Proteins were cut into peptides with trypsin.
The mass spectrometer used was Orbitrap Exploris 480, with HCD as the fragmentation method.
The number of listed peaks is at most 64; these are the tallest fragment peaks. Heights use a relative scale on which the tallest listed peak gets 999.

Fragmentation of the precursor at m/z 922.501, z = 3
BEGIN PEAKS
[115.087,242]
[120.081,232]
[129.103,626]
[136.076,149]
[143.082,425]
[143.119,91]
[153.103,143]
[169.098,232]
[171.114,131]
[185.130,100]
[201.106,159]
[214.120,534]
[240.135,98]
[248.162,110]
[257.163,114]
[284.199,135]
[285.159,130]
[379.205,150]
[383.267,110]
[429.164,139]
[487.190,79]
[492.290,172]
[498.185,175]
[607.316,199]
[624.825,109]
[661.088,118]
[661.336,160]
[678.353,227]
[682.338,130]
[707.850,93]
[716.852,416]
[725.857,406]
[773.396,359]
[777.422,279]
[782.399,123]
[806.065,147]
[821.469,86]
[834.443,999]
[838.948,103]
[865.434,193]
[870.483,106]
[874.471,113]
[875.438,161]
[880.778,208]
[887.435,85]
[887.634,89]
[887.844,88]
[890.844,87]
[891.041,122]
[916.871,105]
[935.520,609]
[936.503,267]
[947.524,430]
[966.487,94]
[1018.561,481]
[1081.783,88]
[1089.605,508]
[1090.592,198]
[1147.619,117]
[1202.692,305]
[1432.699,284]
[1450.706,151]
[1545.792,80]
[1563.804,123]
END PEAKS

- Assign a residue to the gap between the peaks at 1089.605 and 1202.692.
  Observed 113.087, residue mass 113.084, matched to leucine or isoleucine (L/I).

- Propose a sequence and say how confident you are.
  AVLVLGHMNPDTDSIIAAIGVADLMTK
Confidence: 99%
Close rivals: none

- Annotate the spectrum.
  115.087 internal AA-CO; 129.103 y1-H2O; 143.082 internal AA; 143.119 a2; 153.103 b2-H2O; 171.114 b2; 185.130 internal IA; 248.162 y2; 284.199 b3; 379.205 y3; 383.267 b4; 429.164 internal PDTD; 492.290 y4; 607.316 y5; 624.825 b12++; 661.336 y6-NH3; 678.353 y6; 682.338 b13++; 716.852 b14-H2O++; 725.857 b14++; 773.396 b15-H2O++; 777.422 y7; 782.399 b15++; 821.469 b8; 834.443 y8; 838.948 b16++; 874.471 b17++; 935.520 b9; 947.524 y9; 1018.561 y10; 1089.605 y11; 1202.692 y12; 1432.699 b14-H2O; 1450.706 b14; 1545.792 b15-H2O; 1563.804 b15

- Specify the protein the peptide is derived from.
  inorganic diphosphatase (ppaC, Q72BJ9, Nitratidesulfovibrio vulgaris), residues 2 to 28.

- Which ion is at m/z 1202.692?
  The ion observed at m/z 1202.692 is y12. It represents the last 12 residues (IAAIGVADLMTK), charge 1+.

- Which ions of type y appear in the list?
  y2, y3, y4, y5, y6, y7, y8, y9, y10, y11 and y12.

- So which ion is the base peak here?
  m/z 834.443 is assigned as y8, that is, the last 8 residues (GVADLMTK), charge 1+.